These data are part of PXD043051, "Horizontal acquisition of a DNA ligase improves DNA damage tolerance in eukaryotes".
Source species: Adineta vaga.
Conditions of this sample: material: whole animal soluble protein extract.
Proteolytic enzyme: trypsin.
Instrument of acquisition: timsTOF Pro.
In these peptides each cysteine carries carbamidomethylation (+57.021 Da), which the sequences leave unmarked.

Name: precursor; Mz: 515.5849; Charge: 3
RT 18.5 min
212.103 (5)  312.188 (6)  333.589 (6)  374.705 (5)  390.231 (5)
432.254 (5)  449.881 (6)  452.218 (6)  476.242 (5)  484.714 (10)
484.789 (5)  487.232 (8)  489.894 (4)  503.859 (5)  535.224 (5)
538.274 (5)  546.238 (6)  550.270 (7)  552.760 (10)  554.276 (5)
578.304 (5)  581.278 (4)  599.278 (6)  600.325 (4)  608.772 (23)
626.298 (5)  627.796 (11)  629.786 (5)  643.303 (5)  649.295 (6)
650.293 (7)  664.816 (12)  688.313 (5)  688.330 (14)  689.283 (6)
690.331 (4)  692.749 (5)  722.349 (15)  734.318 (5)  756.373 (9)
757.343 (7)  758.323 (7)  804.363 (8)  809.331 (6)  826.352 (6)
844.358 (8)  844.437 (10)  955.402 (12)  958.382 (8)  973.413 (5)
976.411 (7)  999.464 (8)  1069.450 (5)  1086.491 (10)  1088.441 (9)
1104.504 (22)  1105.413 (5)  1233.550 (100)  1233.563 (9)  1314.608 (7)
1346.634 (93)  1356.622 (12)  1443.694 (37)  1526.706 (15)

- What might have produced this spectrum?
  TPIEMERPNESNK (near certain, 99%)

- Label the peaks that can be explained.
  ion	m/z
int(PN)	212.103
b3	312.188
y8^2	487.232
y9^2	552.760
b10^2	599.278
y10-17^2	608.772
y11-18^2	664.816
y6	688.330
y12^2	722.349
int(PIEMER)	756.373
y7	844.437
y9-18	1086.491
y9	1104.504
y10	1233.550
y11	1346.634
y12	1443.694

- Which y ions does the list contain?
  y6, y7, y8, y9, y10, y11 and y12.

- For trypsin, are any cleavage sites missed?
  No missed cleavages.

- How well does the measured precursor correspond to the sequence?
  Referenced to the computed m/z of 515.5840, the error is +1.8 ppm.